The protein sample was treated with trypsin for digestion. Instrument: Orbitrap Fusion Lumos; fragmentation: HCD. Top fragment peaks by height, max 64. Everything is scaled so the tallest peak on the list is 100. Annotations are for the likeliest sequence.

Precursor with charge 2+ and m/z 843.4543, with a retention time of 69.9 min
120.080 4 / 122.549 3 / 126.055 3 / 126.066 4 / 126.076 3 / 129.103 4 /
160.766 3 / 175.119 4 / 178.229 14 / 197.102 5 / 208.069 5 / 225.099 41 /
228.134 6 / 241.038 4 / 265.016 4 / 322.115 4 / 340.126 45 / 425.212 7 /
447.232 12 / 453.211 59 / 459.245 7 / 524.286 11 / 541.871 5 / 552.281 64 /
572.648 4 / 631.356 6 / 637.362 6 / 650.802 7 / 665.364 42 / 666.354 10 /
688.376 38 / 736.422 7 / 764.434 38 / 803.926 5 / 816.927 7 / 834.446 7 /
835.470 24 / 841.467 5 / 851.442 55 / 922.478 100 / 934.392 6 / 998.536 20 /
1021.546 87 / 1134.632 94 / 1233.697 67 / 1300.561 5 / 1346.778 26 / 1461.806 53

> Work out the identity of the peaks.
922.48 is y9 | 1134.63 is y11 | 1021.55 is y10 | 1233.70 is y12 | 552.28 is b5 | 453.21 is b4 | 851.44 is y8 | 1461.81 is y14 | 340.13 is b3 | 665.36 is b6 | 225.10 is b2 | 764.43 is b7 | 688.38 is y7 | 1346.78 is y13 | 835.47 is b8 | 998.54 is b9 | 447.23 is y4 | 524.29 is a5 | 834.45 is parent-H2O^2 | 425.21 is a4 | 631.36 is y6 | 197.10 is a2 | 175.12 is y1 | 322.12 is b3-H2O

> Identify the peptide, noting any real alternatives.
SHDIVLVAYGALGSQR
Confidence in the match: very high

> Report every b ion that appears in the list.
b2, b3, b4, b5, b6, b7, b8 and b9.

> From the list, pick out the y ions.
y1, y4, y6, y7, y8, y9, y10, y11, y12, y13 and y14.

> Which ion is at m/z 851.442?
m/z 851.442 corresponds to y8, i.e. the last 8 residues (YGALGSQR), charge 1+.

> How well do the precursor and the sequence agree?
Theory gives m/z 843.4521; the error is then +2.6 ppm.